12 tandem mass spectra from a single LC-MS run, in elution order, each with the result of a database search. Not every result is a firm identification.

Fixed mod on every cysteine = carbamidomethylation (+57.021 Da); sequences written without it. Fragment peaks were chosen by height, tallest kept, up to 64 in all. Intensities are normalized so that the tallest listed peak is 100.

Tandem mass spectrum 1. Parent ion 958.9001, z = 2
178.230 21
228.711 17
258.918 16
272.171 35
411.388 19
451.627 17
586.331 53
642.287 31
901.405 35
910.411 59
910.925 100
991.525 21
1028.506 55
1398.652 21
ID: YKEDADS(ph)PTEDGEKPR
Probability correct: 0.85
Alternative assignments: none in contention
Fragment matches: y2+ at 272.171 | y5+ at 586.331 | y9+ at 1028.506 | y12-H3PO4++ at 642.287

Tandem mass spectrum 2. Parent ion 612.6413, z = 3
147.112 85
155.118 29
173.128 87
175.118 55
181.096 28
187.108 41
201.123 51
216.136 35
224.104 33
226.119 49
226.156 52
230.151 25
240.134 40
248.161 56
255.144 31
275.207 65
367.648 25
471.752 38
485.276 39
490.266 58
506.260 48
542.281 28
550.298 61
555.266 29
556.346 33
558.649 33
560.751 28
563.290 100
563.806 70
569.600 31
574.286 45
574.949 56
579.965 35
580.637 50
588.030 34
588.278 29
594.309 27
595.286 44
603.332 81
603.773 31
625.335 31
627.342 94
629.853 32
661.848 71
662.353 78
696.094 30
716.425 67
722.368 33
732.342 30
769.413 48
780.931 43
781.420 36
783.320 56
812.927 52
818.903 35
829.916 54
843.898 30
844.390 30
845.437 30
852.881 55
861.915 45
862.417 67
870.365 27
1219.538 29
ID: ISSKS(ph)PGHM(ox)VILNQTK
Probability correct: 0.98
Alternative assignments: none in contention
Fragment matches: y1+ at 147.112 | y2+ at 248.161 | y4+ at 490.266 | y6+ at 716.425 | y9++ at 550.298 | y11++ at 627.342 | y15++ at 861.915 | y15+++ at 574.949 | b2+ at 201.123 | b10++ at 560.751 | y2-H2O+ at 230.151 | y12-H3PO4++ at 661.848 | y14-H3PO4++ at 769.413 | y15-H3PO4++ at 812.927 | y15-CH4SO++ at 829.916 | b5-H3PO4+ at 485.276 | a2+ at 173.128 | y12-H3PO4++ 13C at 662.353 | y15++ 13C at 862.417

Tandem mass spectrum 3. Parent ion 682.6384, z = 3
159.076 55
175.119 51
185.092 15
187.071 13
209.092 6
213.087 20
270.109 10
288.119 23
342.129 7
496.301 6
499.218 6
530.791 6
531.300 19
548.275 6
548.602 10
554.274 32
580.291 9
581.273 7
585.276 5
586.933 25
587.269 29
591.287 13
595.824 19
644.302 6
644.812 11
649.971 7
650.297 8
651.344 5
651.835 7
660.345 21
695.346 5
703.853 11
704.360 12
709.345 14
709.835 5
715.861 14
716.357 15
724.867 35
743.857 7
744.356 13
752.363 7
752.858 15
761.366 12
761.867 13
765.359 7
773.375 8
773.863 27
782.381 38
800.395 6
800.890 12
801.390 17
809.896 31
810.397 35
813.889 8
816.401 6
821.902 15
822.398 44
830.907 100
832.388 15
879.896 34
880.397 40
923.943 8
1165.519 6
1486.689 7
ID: TGEPDEEEGTFRSS(ph)IRR
Probability correct: 0.45
Alternative assignments: TGEPDEEEGTFRS(ph)SIRR 0.40; TGEPDEEEGT(ph)FRSSIRR 0.15
The peaks do not settle the modification site.
Fragment matches (top candidate): y1+ at 175.119 | y9++ at 580.291 | y10++ at 644.812 | y12++ at 773.863 | y14++ at 879.896 | y14+++ at 586.933 | b2+ at 159.076 | b3+ at 288.119 | y9-H3PO4++ at 531.300 | y10-H3PO4++ at 595.824 | y11-H3PO4++ at 660.345 | y12-H3PO4++ at 724.867 | y13-H3PO4++ at 782.381 | y14-H3PO4++ at 830.907 | y16-H3PO4++ at 923.943 | b3-H2O+ at 270.109 | precursor-H3PO4+++ at 649.971 | PD-CO internal at 185.092 | GE internal at 187.071 | PD internal at 213.087 | EPD internal at 342.129 | y14+++ 13C at 587.269 | y14++ 13C at 880.397

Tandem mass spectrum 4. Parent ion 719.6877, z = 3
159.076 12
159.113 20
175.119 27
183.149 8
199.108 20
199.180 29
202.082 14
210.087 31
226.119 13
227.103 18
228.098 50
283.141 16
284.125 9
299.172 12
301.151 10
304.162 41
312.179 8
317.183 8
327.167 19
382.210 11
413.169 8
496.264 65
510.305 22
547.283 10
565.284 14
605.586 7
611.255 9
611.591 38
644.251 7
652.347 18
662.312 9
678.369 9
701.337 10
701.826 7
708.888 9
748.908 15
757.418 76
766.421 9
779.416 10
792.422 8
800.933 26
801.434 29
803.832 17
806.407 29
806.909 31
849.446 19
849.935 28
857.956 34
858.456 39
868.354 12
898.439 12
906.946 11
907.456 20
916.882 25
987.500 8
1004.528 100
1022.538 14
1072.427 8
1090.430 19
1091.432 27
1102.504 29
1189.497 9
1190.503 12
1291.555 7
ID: ASSVNSPLGNKPQTLS(ph)PSHR
Probability correct: 0.99
Alternative assignments: none in contention
Fragment matches: y1+ at 175.119 | y2+ at 312.179 | y4+ at 496.264 | y9+ at 1102.504 | y12++ at 701.337 | y14++ at 806.407 | y16++ at 906.946 | b2+ at 159.076 | y5-H3PO4+ at 565.284 | y6-H3PO4+ at 678.369 | y7-H3PO4+ at 779.416 | y9-H3PO4+ at 1004.528 | y12-H3PO4++ at 652.347 | y13-H3PO4++ at 708.888 | y14-H3PO4++ at 757.418 | y15-H3PO4++ at 800.933 | y16-H3PO4++ at 857.956 | y16-NH3++ at 898.439 | b3-H2O+ at 228.098 | b4-H2O+ at 327.167 | NS internal at 202.082 | PQ internal at 226.119 | SVN-H2O internal at 283.141 | SVN internal at 301.151 | PLGN internal at 382.210 | PLGNK internal at 510.305 | y15-H3PO4++ 13C at 801.434 | y14++ 13C at 806.909 | y16-H3PO4++ 13C at 858.456

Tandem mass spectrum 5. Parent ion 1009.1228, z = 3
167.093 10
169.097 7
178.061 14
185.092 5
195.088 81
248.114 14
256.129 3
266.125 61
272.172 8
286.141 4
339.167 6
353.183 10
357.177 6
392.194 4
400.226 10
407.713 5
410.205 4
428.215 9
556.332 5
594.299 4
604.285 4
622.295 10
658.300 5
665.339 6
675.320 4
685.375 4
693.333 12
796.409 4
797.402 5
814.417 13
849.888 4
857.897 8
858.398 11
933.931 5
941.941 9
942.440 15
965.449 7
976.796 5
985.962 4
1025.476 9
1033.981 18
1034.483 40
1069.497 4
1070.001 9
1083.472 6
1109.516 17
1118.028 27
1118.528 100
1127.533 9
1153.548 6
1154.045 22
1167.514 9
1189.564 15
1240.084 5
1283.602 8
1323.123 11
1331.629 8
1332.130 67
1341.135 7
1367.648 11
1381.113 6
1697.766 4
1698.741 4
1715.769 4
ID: GHAPSTAAPAPSPAPMSSS(ph)VQSDEERQPR
Probability correct: 0.25
Alternative assignments: GHAPSTAAPAPSPAPMSS(ph)SVQSDEERQPR 0.20; GHAPSTAAPAPSPAPMS(ph)SSVQSDEERQPR 0.20; GHAPSTAAPAPSPAPMSSSVQS(ph)DEERQPR 0.15
The peaks do not settle the modification site.
Fragment matches (top candidate): y2+ at 272.172 | y4+ at 556.332 | y5+ at 685.375 | y6+ at 814.417 | y6++ at 407.713 | b2+ at 195.088 | b3+ at 266.125 | b7+ at 622.295 | b8+ at 693.333 | y6-H2O+ at 796.409 | y15-H3PO4++ at 857.897 | y17-H3PO4++ at 941.941 | y19-H3PO4++ at 1033.981 | y20-H3PO4++ at 1069.497 | y21-H3PO4++ at 1118.028 | y22-H3PO4++ at 1153.548 | y26-H3PO4++ at 1331.629 | b3-H2O+ at 248.114 | b7-H2O+ at 604.285 | b8-H2O+ at 675.320 | a2+ at 167.093 | a7+ at 594.299 | a8+ at 665.339 | APS internal at 256.129 | PST internal at 286.141 | PAPS internal at 353.183 | APST internal at 357.177 | PSTAA internal at 428.215 | y15-H3PO4++ 13C at 858.398 | y17-H3PO4++ 13C at 942.440 | y19-H3PO4++ 13C at 1034.483 | y20-H3PO4++ 13C at 1070.001

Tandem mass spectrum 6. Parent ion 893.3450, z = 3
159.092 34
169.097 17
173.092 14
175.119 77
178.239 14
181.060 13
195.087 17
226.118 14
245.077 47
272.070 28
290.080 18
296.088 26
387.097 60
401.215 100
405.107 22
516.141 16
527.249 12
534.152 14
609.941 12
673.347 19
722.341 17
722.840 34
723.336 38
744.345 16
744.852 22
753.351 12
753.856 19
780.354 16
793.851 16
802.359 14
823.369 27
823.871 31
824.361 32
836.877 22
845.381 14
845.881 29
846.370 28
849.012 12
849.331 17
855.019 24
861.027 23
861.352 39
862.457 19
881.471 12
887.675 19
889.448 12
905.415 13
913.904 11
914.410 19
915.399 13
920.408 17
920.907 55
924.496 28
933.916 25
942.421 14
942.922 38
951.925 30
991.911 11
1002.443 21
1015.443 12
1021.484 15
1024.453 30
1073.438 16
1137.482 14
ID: ECDEYGHSDSCWMPVRTS(ph)PER
Probability correct: 0.60
Alternative assignments: ECDEYGHS(ph)DSCWMPVRTSPER 0.25; ECDEYGHSDSCWMPVRT(ph)SPER 0.05
The peaks do not settle the modification site.
Fragment matches (top candidate): y1+ at 175.119 | y3+ at 401.215 | y8+ at 1021.484 | b2+ at 290.080 | b3+ at 405.107 | b4+ at 534.152 | y12-H3PO4++ at 744.345 | y14-H3PO4++ at 845.381 | y15-H3PO4++ at 913.904 | y16-H3PO4++ at 942.421 | b2-H2O+ at 272.070 | b3-H2O+ at 387.097 | b4-H2O+ at 516.141 | immonium W at 159.092 | y12-H3PO4++ 13C at 744.852 | y15-H3PO4++ 13C at 914.410

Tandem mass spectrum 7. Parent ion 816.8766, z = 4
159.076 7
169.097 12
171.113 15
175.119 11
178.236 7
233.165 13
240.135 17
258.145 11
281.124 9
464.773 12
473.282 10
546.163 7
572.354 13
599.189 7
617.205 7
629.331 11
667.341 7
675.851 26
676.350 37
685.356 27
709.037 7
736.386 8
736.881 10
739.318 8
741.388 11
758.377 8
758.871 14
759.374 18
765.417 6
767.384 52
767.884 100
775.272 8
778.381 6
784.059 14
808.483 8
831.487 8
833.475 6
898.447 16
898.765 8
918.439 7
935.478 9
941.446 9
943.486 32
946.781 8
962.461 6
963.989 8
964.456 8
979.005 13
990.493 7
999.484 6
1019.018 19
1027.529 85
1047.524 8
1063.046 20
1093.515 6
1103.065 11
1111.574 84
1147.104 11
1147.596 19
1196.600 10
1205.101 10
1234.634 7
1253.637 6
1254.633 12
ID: VASASGGS(ph)CDAPAPAPFNHRPGRPYCPFIK
Probability correct: 0.50
Alternative assignments: VASAS(ph)GGSCDAPAPAPFNHRPGRPYCPFIK 0.30; VAS(ph)ASGGSCDAPAPAPFNHRPGRPYCPFIK 0.10
The peaks do not settle the modification site.
Fragment matches (top candidate): y10+ at 1234.634 | y15++ at 943.486 | y15+++ at 629.331 | y16++ at 979.005 | y17++ at 1027.529 | y17+++ at 685.356 | y18++ at 1063.046 | y18+++ at 709.037 | y19++ at 1111.574 | y19+++ at 741.388 | y20++ at 1147.104 | b2+ at 171.113 | b3+ at 258.145 | y17-NH3++ at 1019.018 | y19-NH3++ at 1103.065 | b3-H2O+ at 240.135 | y20++ 13C at 1147.596

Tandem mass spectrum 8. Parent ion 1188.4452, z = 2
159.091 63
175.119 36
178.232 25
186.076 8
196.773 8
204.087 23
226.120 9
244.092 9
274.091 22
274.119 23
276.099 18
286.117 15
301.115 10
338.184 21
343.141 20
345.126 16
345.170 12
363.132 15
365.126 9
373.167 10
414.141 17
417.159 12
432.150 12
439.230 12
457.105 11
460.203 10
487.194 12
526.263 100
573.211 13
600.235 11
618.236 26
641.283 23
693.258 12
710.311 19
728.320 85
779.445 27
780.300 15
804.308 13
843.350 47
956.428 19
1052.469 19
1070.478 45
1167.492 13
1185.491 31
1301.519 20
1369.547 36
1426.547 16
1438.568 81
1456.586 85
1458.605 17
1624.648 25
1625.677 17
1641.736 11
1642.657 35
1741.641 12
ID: SGMSSWWSS(ph)DDNLDSDSTYR
Probability correct: 0.95
Alternative assignments: none in contention
Fragment matches: y1+ at 175.119 | y2+ at 338.184 | y3+ at 439.230 | y4+ at 526.263 | y5+ at 641.283 | y6+ at 728.320 | y7+ at 843.350 | y8+ at 956.428 | y9+ at 1070.478 | y10+ at 1185.491 | b3+ at 276.099 | b4+ at 363.132 | y6-H2O+ at 710.311 | y9-H2O+ at 1052.469 | y10-H2O+ at 1167.492 | y12-H3PO4+ at 1369.547 | y13-H3PO4+ at 1456.586 | y14-H3PO4+ at 1642.657 | b4-H2O+ at 345.126 | b5-H2O+ at 432.150 | b6-H2O+ at 618.236 | b7-H2O+ at 804.308 | SW internal at 274.119 | WW-CO internal at 345.170 | WW internal at 373.167 | immonium W at 159.091

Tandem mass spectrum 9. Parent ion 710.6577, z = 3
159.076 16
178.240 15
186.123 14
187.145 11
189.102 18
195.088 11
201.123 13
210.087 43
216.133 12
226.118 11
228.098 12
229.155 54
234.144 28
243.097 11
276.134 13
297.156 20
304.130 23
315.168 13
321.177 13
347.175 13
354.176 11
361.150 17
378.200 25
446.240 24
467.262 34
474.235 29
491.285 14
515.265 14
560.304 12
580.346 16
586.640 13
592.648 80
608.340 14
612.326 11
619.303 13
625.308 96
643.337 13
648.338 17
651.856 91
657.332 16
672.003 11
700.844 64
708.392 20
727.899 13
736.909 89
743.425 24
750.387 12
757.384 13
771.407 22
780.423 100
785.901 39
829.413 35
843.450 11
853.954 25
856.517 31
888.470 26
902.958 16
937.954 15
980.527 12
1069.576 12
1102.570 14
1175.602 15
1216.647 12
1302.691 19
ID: ASS(ph)FSGISILTRGDS(ph)IGSSK
Probability correct: 0.75
Alternative assignments: AS(ph)SFSGISILTRGDS(ph)IGSSK 0.20
The peaks do not settle the modification site.
Fragment matches (top candidate): y2+ at 234.144 | y3+ at 321.177 | y4+ at 378.200 | y5+ at 491.285 | y12++ at 657.332 | y13++ at 700.844 | y14++ at 757.384 | y15++ at 785.901 | y16++ at 829.413 | y17++ at 902.958 | b2+ at 159.076 | y2-H2O+ at 216.133 | y6-H3PO4+ at 560.304 | y9-H3PO4+ at 888.470 | y11-H3PO4+ at 1102.570 | y12-H3PO4++ at 608.340 | y13-H3PO4+ at 1302.691 | y13-H3PO4++ at 651.856 | y14-H3PO4++ at 708.392 | y15-H3PO4++ at 736.909 | y16-H3PO4++ at 780.423 | y17-H3PO4++ at 853.954 | b3-H3PO4+ at 228.098 | IS internal at 201.123

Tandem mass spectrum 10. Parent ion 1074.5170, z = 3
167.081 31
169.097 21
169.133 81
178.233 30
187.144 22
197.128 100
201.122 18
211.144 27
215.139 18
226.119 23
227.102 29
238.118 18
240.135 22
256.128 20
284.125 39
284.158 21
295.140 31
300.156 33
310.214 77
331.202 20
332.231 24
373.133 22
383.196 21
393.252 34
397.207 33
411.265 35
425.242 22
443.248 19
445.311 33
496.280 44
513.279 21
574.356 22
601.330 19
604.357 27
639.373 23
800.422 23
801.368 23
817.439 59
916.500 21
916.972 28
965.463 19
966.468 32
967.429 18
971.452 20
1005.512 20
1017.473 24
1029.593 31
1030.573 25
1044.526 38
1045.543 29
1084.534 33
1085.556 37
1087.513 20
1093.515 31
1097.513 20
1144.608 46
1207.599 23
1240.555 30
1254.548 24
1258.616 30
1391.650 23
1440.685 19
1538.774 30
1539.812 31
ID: ADLPVITIDPAS(ph)PQS(ph)PESVDLVNEELKGK
Probability correct: 0.65
Alternative assignments: ADLPVITIDPASPQS(ph)PES(ph)VDLVNEELKGK 0.15; ADLPVITIDPAS(ph)PQSPES(ph)VDLVNEELKGK 0.10
The peaks do not settle the modification site.
Fragment matches (top candidate): y3+ at 332.231 | y4+ at 445.311 | y5+ at 574.356 | y7+ at 817.439 | y8+ at 916.500 | y9+ at 1029.593 | y10+ at 1144.608 | b3+ at 300.156 | b4+ at 397.207 | b5+ at 496.280 | y7-NH3+ at 800.422 | y14-NH3+ at 1539.812 | y17-NH3++ at 966.468 | y20-H3PO4++ at 1093.515 | y22-H3PO4++ at 1207.599 | DPA internal at 284.125 | LPV internal at 310.214 | NEE internal at 373.133 | ITID internal at 443.248 | PVITID internal at 639.373

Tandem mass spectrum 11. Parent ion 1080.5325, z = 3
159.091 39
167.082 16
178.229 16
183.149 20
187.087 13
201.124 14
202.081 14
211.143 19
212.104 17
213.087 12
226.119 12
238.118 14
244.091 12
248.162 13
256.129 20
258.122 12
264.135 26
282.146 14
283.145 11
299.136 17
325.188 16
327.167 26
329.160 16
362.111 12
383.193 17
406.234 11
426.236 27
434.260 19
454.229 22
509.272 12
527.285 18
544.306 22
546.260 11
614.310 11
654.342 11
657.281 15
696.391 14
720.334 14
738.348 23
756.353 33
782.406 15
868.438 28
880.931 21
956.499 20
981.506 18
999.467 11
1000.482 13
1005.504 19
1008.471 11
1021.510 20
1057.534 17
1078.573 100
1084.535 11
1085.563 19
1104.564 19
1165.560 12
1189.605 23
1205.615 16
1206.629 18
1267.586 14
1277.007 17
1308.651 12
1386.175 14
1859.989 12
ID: SNT(ph)PTSSVPSAAVTPLNESLQPLGDYVSVTK
Probability correct: 0.30
Alternative assignments: SNTPTSS(ph)VPSAAVTPLNESLQPLGDYVSVTK 0.15; SNTPTSSVPSAAVT(ph)PLNESLQPLGDYVSVTK 0.10; SNTPTS(ph)SVPSAAVTPLNESLQPLGDYVSVTK 0.10
The peaks do not settle the modification site.
Fragment matches (top candidate): y2+ at 248.162 | y4+ at 434.260 | y6+ at 696.391 | y8+ at 868.438 | y10+ at 1078.573 | y11+ at 1206.629 | b2+ at 202.081 | y11-NH3+ at 1189.605 | b7-H3PO4+ at 657.281 | b8-H3PO4+ at 756.353 | PSA-H2O internal at 238.118 | PSA internal at 256.129 | PLN internal at 325.188 | PSAA internal at 327.167 | PLGD internal at 383.193 | TPLN internal at 426.236 | PLNE internal at 454.229 | PLNESL internal at 654.342

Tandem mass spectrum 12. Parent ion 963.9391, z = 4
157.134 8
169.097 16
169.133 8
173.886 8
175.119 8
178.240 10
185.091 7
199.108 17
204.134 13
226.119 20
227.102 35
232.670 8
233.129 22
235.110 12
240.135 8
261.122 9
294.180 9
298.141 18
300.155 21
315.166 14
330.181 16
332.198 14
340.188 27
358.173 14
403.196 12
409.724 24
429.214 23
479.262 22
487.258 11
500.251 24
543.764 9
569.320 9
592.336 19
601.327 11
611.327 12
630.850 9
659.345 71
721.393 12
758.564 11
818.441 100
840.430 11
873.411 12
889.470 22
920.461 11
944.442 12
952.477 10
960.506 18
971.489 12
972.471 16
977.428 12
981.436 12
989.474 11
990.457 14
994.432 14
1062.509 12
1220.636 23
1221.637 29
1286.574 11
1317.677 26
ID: IADFGFSNEFTFGNKLDTFCGS(ph)PPYAAPELFQGK
Probability correct: 0.45
Alternative assignments: IADFGFSNEFT(ph)FGNKLDTFCGSPPYAAPELFQGK 0.20; IADFGFSNEFTFGNKLDT(ph)FCGSPPYAAPELFQGK 0.15; IADFGFS(ph)NEFTFGNKLDTFCGSPPYAAPELFQGK 0.10
The peaks do not settle the modification site.
Fragment matches (top candidate): y2+ at 204.134 | y3+ at 332.198 | y4+ at 479.262 | y4++ at 240.135 | y5+ at 592.336 | y6+ at 721.393 | y7+ at 818.441 | y7++ at 409.724 | y8+ at 889.470 | y9+ at 960.506 | y11+ at 1220.636 | y12+ at 1317.677 | y12++ at 659.345 | b3+ at 300.155 | b9+ at 981.436 | y3-NH3+ at 315.166 | b4-H2O+ at 429.214 | a2+ at 157.134 | AP internal at 169.097 | PE-CO internal at 199.108 | PE internal at 227.102 | PY-CO internal at 233.129 | FS internal at 235.110 | PY internal at 261.122 | APE internal at 298.141 | PEL internal at 340.188 | PPY internal at 358.173 | PYAA internal at 403.196 | PELF internal at 487.258 | PPYAA internal at 500.251 | y11+ 13C at 1221.637

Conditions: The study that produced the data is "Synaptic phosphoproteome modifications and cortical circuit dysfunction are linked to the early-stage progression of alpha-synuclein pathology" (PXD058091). Organism: Mus musculus. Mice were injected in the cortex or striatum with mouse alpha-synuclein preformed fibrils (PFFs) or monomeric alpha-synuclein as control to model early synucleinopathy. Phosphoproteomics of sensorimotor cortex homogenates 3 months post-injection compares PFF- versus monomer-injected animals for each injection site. Sample details: strain: C57; material: sensorimotor cortex homogenate; treatment: alpha-synuclein preformed fibrils; time: 3 months post-injection; extract: phosphopeptide enrichment (PolyMAC). Protease: trypsin. Instrument: Orbitrap Fusion Lumos, HCD.